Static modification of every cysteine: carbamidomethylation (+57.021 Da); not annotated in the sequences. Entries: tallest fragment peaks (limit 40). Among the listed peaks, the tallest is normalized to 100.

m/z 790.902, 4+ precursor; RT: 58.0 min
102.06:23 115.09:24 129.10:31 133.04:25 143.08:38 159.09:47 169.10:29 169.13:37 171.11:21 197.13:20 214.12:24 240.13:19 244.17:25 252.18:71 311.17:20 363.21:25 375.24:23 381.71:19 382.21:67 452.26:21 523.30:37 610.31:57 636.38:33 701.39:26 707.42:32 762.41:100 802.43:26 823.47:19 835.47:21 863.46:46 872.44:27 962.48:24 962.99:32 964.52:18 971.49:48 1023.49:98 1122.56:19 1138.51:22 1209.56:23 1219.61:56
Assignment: KVSGTLDTPEKTVDSQGPTPVCTPTFLER - 90%
PTMs: only the fixed ones
Elemental formula: C136H222N36O48S
Theoretical neutral mass: 3159.5758 Da
Bond coverage: 8 of 28
Neutral mass: 3159.579 Da
Ion assignments: 762.41 is y6, 381.71 is y6(2+), 863.46 is y7 +T, 1023.49 is y8 +C, 1122.56 is y9 +V, 1219.61 is y10 +P, 610.31 is y10(2+), 701.39 is b7, 802.43 is b8 +T, 872.44 is b17(2+), 971.49 is b19(2+) +PT, 962.48 is b19-18(2+), 962.99 is b19-17(2+), 169.13 is internal PV-28, 197.13 is internal PV, 102.06 is imm(E), 133.04 is imm(C(cam))

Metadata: Taxonomy: Homo sapiens. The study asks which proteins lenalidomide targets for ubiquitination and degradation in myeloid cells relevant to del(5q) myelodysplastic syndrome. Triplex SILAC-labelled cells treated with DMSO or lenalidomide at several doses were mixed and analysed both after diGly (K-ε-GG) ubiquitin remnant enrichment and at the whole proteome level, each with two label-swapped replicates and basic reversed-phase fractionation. Sample details: extract: whole proteome; method: triplex SILAC (light/medium/heavy), basic reversed-phase fractionation, Q Exactive; silac mix: light lenalidomide 1 uM, medium lenalidomide 10 uM, heavy DMSO; fraction: 04. The digest was prepared with trypsin. How were the ions fragmented? By HCD.